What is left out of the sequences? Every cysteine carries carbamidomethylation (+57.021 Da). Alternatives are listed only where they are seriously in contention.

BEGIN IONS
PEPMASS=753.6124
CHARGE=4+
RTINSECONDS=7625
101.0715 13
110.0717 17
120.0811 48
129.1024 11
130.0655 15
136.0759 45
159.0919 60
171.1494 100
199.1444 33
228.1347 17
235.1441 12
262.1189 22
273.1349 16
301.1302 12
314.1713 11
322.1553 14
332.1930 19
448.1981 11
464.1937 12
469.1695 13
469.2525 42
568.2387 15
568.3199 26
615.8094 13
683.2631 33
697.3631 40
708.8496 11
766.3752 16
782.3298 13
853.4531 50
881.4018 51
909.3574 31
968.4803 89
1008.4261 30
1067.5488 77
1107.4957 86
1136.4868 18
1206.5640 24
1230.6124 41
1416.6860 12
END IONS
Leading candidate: VVDVSHEDPEVQFNWYVDGVEVHNAK
Est. probability: 99%
Lower-ranked matches: none
PTMs: none
Elemental formula: C135H195N35O44
Calculated monoisotopic mass: 3010.4097 Da
Precursor mass error: +3.6 ppm
Matched intensity: 85%
Bonds covered: 15 of 25
Fragment annotation: 332.1930 -> y3, 469.2525 -> y4, 568.3199 -> y5, 697.3631 -> y6, 853.4531 -> y8, 968.4803 -> y9, 1067.5488 -> y10, 1230.6124 -> y11, 615.8094 -> y11^2, 1416.6860 -> y12, 708.8496 -> y12^2, 199.1444 -> b2, 314.1713 -> b3, 766.3752 -> b7, 881.4018 -> b8, 1107.4957 -> b10, 1206.5640 -> b11, 129.1024 -> y1-H2O, 171.1494 -> a2, 228.1347 -> internal-VQ, 262.1189 -> internal-FN, 273.1349 -> internal-NW-CO, 301.1302 -> internal-NW, 448.1981 -> internal-FNW, 464.1937 -> internal-NWY, 469.1695 -> internal-SHED, 101.0715 -> immonium Q, 110.0717 -> immonium H, 120.0811 -> immonium F, 136.0759 -> immonium Y, 159.0919 -> immonium W

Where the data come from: This one is from Homo sapiens. The sample: material: stimulated saliva; extract: LysC and trypsin digest; method: nano-LC C18 reversed phase, Q Exactive HF, top12 DDA HCD. The fragmentation method was HCD.